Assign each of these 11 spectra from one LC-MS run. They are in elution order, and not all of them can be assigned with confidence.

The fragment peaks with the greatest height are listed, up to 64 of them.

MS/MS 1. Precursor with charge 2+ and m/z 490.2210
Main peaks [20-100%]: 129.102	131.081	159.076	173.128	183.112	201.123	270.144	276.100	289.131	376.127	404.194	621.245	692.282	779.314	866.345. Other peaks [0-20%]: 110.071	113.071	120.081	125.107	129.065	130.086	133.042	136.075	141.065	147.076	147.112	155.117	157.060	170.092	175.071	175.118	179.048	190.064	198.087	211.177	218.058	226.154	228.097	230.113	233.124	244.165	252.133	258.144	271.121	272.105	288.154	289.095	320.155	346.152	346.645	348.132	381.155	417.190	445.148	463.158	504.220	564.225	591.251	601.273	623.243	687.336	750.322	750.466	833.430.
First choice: LSSEADDSR
Confidence: 75%
Runners-up: n/a
Neutral mass: 978.427 Da
What each peak is:
m/z 173.128: a2+
m/z 175.118: y1+
m/z 183.112: b2-H2O+
m/z 201.123: b2+
m/z 270.144: b3-H2O+
m/z 288.154: b3+
m/z 346.645: y6++
m/z 381.155: y7-H2O++
m/z 692.282: y6+
m/z 779.314: y7+
m/z 866.345: y8+

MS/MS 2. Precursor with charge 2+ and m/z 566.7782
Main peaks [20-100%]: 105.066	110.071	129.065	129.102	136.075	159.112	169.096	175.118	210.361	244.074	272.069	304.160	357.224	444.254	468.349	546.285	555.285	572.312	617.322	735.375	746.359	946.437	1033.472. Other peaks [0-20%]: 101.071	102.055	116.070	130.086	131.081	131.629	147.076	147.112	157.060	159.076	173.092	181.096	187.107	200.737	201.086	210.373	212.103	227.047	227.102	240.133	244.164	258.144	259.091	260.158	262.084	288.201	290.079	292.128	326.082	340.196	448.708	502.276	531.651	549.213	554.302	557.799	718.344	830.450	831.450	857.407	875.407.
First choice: VSAEEAAQAEK
Confidence: 99%
Runners-up: n/a
Theoretical neutral mass: 1131.5408 Da
Neutral mass: 1131.542 Da
What each peak is:
m/z 101.071: Q immonium
m/z 102.055: E immonium
m/z 129.102: y1-H2O+
m/z 130.086: y1-NH3+
m/z 147.112: y1+
m/z 159.112: a2+
m/z 169.096: b2-H2O+
m/z 187.107: b2+
m/z 240.133: b3-H2O+
m/z 258.144: b3+
m/z 546.285: y5+
m/z 617.322: y6+
m/z 746.359: y7+
m/z 875.407: y8+
m/z 946.437: y9+
m/z 1033.472: y10+

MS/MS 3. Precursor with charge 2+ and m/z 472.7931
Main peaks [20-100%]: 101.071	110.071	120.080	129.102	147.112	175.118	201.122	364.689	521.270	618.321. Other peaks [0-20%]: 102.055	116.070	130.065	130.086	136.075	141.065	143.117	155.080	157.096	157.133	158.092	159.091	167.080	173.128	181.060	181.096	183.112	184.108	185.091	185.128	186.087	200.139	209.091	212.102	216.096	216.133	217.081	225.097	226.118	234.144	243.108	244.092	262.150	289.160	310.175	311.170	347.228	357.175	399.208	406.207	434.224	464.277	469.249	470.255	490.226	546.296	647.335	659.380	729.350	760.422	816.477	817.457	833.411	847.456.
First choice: KNEILLSK
Confidence: 75%
Runners-up: n/a
Neutral mass: 943.572 Da
What each peak is:
m/z 102.055: E immonium
m/z 129.102: y1-H2O+
m/z 130.086: y1-NH3+
m/z 147.112: y1+
m/z 216.133: y2-H2O+
m/z 226.118: b2-NH3+
m/z 234.144: y2+
m/z 347.228: y3+
m/z 464.277: precursor-NH3++
m/z 816.477: y7+

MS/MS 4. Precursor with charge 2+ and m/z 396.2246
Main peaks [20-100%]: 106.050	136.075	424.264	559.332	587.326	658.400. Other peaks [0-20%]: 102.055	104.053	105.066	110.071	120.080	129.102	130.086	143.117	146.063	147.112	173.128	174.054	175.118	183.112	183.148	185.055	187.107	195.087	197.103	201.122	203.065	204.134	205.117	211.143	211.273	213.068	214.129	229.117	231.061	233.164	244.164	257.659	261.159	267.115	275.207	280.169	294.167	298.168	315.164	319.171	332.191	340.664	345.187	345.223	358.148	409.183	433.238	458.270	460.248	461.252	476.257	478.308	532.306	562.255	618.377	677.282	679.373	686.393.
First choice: no peptide assigned
Neutral mass: 790.435 Da

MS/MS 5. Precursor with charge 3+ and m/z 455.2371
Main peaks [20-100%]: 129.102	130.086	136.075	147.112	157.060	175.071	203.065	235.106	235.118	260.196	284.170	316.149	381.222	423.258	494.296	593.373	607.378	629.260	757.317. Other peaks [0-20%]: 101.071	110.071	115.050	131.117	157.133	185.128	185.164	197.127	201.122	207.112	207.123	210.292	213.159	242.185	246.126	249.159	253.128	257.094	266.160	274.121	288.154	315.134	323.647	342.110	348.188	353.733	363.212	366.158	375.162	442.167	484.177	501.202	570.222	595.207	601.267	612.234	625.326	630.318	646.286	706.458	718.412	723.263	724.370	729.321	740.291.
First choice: NFQQQGNLSSLK
Confidence: 60%
Runners-up: n/a
Neutral mass: 1362.689 Da
What each peak is:
m/z 101.071: Q immonium
m/z 129.102: y1-H2O+
m/z 130.086: y1-NH3+
m/z 147.112: y1+
m/z 242.185: y2-H2O+
m/z 260.196: y2+
m/z 501.202: b4-NH3+
m/z 625.326: y11++
m/z 629.260: b5-NH3+
m/z 646.286: b5+
m/z 718.412: y7+

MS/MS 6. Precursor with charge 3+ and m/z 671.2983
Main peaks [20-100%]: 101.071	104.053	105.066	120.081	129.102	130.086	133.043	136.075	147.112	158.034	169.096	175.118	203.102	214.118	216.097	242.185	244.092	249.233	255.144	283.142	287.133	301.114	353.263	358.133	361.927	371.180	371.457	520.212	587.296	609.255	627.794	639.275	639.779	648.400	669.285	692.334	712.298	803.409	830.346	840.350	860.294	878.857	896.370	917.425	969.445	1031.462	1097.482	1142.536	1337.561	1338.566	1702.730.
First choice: unknown
Neutral mass: 2010.873 Da

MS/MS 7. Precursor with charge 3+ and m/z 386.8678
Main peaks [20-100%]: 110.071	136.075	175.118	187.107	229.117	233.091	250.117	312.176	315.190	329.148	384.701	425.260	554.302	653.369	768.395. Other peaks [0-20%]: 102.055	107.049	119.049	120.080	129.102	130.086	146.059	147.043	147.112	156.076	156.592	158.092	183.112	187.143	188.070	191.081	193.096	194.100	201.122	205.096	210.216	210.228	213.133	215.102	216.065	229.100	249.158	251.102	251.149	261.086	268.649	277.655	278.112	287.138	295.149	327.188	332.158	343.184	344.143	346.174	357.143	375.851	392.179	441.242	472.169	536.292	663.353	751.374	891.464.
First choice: no peptide assigned
Neutral mass: 1157.582 Da

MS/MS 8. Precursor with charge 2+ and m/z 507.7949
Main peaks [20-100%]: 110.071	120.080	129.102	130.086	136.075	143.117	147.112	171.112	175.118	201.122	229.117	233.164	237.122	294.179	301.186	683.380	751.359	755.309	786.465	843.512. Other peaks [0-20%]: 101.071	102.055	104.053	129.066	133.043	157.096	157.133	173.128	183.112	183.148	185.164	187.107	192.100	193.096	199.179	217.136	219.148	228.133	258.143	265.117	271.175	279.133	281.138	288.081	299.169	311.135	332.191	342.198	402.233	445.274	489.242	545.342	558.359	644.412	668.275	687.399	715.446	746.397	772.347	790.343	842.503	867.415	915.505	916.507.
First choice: unassigned
Neutral mass: 1013.575 Da

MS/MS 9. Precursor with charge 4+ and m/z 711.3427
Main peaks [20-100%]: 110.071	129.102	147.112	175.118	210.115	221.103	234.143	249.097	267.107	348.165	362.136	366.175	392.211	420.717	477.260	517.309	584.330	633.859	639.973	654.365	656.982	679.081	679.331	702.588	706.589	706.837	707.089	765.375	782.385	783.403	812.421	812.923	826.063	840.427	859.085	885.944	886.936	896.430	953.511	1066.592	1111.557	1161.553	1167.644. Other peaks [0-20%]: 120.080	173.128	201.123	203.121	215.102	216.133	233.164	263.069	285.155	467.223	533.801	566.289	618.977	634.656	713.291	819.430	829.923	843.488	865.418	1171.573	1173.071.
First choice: no reliable match
Neutral mass: 2841.342 Da

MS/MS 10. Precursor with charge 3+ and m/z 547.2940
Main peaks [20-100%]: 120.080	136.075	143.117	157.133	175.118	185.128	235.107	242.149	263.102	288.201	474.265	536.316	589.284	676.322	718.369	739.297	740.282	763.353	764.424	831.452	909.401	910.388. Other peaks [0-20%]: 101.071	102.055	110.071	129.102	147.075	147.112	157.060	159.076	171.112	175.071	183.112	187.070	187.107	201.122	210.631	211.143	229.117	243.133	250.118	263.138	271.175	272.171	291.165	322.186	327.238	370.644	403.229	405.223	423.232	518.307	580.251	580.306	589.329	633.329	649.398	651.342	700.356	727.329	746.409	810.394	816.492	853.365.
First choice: unidentified
Neutral mass: 1638.860 Da

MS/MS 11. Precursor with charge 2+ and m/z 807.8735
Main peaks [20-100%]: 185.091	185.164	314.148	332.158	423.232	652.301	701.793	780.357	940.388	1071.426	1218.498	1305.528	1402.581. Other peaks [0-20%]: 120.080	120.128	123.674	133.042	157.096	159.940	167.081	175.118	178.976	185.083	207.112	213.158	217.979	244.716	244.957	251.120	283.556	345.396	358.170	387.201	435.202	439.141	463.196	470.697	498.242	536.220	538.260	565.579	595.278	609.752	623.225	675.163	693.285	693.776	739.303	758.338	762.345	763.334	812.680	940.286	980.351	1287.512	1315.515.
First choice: none found
Neutral mass: 1613.732 Da

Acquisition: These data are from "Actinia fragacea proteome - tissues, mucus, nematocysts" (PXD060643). Taxonomy: Actinia fragacea. The proteins had been digested by trypsin. The instrument in this experiment was Q Exactive HF.